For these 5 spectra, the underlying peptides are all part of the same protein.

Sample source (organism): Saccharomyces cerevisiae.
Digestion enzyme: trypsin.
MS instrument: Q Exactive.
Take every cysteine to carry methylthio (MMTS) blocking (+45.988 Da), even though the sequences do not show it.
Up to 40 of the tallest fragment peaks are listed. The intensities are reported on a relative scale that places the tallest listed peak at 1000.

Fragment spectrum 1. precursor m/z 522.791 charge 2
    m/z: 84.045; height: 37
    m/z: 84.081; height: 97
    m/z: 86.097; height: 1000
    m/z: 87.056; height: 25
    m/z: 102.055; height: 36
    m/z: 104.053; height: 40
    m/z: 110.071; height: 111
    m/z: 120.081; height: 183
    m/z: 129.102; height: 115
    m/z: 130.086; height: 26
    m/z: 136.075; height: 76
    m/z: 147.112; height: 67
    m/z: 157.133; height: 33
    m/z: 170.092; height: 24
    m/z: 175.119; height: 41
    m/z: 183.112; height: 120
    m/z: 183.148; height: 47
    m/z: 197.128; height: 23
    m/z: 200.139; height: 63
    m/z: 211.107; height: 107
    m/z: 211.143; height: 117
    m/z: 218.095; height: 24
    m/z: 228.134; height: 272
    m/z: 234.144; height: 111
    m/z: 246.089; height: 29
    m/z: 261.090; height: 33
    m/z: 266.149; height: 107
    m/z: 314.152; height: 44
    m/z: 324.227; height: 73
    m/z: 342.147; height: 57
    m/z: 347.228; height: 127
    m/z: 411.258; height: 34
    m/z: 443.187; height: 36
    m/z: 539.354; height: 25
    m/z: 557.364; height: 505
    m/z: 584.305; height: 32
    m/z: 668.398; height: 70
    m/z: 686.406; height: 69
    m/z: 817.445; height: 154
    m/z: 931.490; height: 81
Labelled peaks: 147.112 is y1 +K; 234.144 is y2 +S; 347.228 is y3 +L; 557.364 is y5 +PL; 686.406 is y6 +E; 817.445 is y7 +M; 931.490 is y8 +N; 228.134 is b2 +LN; 129.102 is y1-18; 130.086 is y1-17; 539.354 is y5-18; 668.398 is y6-18; 211.107 is b2-17; 342.147 is b3-17; 200.139 is a2; 183.148 is int PL-28; 211.143 is int PL; 218.095 is int NM-28; 246.089 is int NM; 261.090 is int ME; 324.227 is int PLL; 411.258 is int PLLS; 84.045 is E-18 immonium; 84.081 is K-17 immonium; 86.097 is L/I immonium; 87.056 is N immonium; 102.055 is E immonium; 104.053 is M immonium
Ranking:
  LNMEPLLSK (99%)

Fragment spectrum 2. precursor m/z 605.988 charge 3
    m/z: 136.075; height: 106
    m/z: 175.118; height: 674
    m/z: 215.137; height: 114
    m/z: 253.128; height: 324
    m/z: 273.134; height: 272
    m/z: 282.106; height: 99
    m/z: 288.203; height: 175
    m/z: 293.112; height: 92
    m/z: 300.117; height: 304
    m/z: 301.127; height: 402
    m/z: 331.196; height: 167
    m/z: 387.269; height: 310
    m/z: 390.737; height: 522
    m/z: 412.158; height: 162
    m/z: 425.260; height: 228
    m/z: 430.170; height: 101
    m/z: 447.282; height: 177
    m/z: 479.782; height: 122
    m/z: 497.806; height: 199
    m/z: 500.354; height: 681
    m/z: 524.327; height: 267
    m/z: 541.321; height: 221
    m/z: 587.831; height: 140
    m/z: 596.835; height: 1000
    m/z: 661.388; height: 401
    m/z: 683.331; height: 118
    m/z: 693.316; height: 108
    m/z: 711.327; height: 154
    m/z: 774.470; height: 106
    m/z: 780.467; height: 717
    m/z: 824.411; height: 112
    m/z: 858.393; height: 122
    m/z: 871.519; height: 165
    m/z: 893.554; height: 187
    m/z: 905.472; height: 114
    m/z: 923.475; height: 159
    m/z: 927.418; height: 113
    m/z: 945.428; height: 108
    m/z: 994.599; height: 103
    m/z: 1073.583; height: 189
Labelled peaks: 175.118 is y1 +R; 425.260 is y3 +LH; 524.327 is y4 +V; 661.388 is y5 +H; 331.196 is y5(2+); 774.470 is y6 +I; 871.519 is y7 +P; 479.782 is y8(2+) +S; 1073.583 is y9 +D; 301.127 is b2 +HY; 430.170 is b3 +E; 858.393 is b7; 945.428 is b8 +S; 412.158 is b3-18; 927.418 is b8-18; 273.134 is a2; 282.106 is int DSP-18; 300.117 is int DSP; 136.075 is Y immonium
Ranking:
  HYEISIDSPIHVLHR (99%)

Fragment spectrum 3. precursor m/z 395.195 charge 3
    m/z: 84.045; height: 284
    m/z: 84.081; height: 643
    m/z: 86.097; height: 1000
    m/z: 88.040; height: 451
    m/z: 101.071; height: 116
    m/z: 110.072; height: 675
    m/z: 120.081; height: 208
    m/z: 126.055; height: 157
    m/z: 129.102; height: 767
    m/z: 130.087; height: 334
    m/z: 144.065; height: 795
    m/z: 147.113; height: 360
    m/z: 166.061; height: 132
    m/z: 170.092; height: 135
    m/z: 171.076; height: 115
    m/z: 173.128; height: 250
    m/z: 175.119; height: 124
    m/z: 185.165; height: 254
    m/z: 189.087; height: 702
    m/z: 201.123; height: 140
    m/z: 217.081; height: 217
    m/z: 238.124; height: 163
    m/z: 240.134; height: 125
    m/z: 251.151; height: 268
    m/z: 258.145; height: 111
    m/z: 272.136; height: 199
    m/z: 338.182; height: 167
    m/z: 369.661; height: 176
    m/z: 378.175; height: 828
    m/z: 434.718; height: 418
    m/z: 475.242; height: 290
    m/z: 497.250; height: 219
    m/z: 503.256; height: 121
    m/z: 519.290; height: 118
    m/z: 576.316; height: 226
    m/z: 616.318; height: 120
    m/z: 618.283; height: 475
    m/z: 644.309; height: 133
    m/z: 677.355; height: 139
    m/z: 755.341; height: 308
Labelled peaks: 147.113 is y1 +K; 503.256 is y4 +NNQ; 618.283 is y5 +D; 755.341 is y6 +H; 378.175 is y6(2+); 434.718 is y7(2+) +L; 217.081 is b2 +DT; 129.102 is y1-18; 130.087 is y1-17; 258.145 is y2-17; 369.661 is y6-17(2+); 475.242 is y8-18(2+); 88.040 is a1; 189.087 is a2; 173.128 is int TV-28; 201.123 is int TV; 251.151 is int LH; 84.045 is Q-17 immonium; 84.081 is K-17 immonium; 86.097 is L/I immonium; 101.071 is Q immonium; 110.072 is H immonium
Ranking:
  DTVLHDNNQK (99%)

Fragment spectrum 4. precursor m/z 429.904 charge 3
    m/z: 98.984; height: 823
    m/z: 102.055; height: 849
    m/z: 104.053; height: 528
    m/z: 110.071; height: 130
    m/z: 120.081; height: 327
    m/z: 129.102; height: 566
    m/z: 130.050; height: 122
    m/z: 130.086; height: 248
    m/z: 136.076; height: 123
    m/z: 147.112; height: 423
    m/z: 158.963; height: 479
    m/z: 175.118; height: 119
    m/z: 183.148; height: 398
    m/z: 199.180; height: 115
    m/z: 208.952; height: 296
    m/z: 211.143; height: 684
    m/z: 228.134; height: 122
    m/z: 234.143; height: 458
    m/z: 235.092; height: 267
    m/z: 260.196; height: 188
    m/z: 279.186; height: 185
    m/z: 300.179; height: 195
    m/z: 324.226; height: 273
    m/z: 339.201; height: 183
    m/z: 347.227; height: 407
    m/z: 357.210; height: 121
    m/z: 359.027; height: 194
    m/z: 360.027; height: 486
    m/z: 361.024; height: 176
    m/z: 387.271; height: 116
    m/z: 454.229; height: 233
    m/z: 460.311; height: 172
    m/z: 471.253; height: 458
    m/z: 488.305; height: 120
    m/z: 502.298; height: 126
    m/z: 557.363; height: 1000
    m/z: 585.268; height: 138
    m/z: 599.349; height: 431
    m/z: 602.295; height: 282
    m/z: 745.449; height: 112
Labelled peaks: 147.112 is y1 +K; 234.143 is y2 +S; 347.227 is y3 +L; 460.311 is y4 +L; 557.363 is y5 +P; 279.186 is y5(2+); 357.210 is b3 +DKL; 471.253 is b4 +N; 602.295 is b5 +M; 129.102 is y1-18; 130.086 is y1-17; 339.201 is b3-18; 454.229 is b4-17; 585.268 is b5-17; 324.226 is int PLL; 102.055 is E immonium; 104.053 is M immonium
Ranking:
  DKLNMEPLLSK (99%)

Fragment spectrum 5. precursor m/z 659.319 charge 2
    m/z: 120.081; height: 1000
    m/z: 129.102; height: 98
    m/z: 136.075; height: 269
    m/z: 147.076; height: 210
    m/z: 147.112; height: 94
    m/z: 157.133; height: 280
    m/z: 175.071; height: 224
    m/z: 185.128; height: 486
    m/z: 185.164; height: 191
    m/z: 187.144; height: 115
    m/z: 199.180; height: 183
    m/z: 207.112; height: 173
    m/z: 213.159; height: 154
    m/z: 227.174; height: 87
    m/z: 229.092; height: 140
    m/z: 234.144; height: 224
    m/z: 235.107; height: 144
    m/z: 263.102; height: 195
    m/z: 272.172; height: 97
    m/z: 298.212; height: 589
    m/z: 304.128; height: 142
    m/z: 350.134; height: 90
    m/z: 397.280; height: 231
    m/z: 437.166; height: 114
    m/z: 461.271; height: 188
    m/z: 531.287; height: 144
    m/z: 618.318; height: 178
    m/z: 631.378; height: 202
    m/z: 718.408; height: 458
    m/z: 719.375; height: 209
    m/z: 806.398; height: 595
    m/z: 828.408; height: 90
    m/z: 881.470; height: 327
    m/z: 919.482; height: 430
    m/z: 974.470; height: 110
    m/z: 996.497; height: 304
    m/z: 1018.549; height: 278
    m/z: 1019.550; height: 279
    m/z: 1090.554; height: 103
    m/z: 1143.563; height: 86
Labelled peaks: 147.112 is y1 +K; 234.144 is y2 +S; 461.271 is y4 +NI; 631.378 is y6 +GI; 718.408 is y7 +S; 881.470 is y8 +Y; 996.497 is y9 +D; 1143.563 is y10 +F; 175.071 is b2 +SS; 437.166 is b4 +FD; 129.102 is y1-18; 304.128 is b3-18; 147.076 is a2; 207.112 is int SF-28; 235.107 is int SF; 263.102 is int FD; 350.134 is int SFD; 120.081 is F immonium; 136.075 is Y immonium
Ranking:
  SSFDYSGINISK (99%)

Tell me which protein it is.
Arrestin-related trafficking adapter 3 (ALY2, P47029).

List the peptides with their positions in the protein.
HYEISIDSPIHVLHR (513-527), DTVLHDNNQK (705-714), SSFDYSGINISK (890-901), DKLNMEPLLSK (902-912), LNMEPLLSK (904-912).

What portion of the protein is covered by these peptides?
The sequence coverage is 48 of 1046 residues, equal to 5%.